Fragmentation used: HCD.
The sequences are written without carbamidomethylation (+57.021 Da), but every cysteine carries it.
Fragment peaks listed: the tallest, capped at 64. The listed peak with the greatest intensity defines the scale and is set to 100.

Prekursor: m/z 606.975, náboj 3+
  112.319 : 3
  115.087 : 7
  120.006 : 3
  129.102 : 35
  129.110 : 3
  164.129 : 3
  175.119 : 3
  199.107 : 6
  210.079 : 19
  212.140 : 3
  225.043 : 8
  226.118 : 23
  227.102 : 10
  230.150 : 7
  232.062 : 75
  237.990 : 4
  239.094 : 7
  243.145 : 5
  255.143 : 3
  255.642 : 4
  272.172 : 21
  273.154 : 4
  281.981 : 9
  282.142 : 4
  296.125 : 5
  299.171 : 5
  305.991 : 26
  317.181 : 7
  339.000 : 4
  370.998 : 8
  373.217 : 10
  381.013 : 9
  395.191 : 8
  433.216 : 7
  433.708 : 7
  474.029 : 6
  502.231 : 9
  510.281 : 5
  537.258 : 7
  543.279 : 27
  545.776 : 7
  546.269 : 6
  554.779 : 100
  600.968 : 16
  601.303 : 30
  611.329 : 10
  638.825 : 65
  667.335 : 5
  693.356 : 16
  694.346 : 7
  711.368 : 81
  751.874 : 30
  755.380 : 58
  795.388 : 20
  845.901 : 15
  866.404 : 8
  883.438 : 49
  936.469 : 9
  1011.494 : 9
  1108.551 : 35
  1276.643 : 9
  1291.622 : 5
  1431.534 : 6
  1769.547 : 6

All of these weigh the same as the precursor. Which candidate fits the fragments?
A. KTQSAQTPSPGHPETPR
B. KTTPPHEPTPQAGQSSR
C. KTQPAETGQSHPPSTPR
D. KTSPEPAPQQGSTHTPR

D, which is KTSPEPAPQQGSTHTPR.

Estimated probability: 0.99
Peak assignments: 175.119 is y1; 199.107 is b4-NH3++; 212.140 is b2-H2O; 226.118 is internal PQ; 227.102 is internal PE; 230.150 is b2; 255.143 is y2-NH3; 255.642 is y4++; 272.172 is y2; 299.171 is b3-H2O; 317.181 is b3; 373.217 is y3; 395.191 is internal PEPA; 433.216 is y8-H2O++; 433.708 is y8-NH3++; 510.281 is y4; 543.279 is b5; 545.776 is y10-H2O++; 546.269 is y10-NH3++; 554.779 is y10++; 600.968 is p-H2O+++; 601.303 is p-NH3+++; 611.329 is y5; 638.825 is y12++; 693.356 is b7-H2O; 694.346 is b7-NH3; 711.368 is b7; 751.874 is y14++; 755.380 is y7; 795.388 is y15++; 845.901 is y16++; 866.404 is y8-NH3; 883.438 is y8; 936.469 is b9; 1011.494 is y9; 1108.551 is y10; 1276.643 is y12; 1291.622 is b13-H2O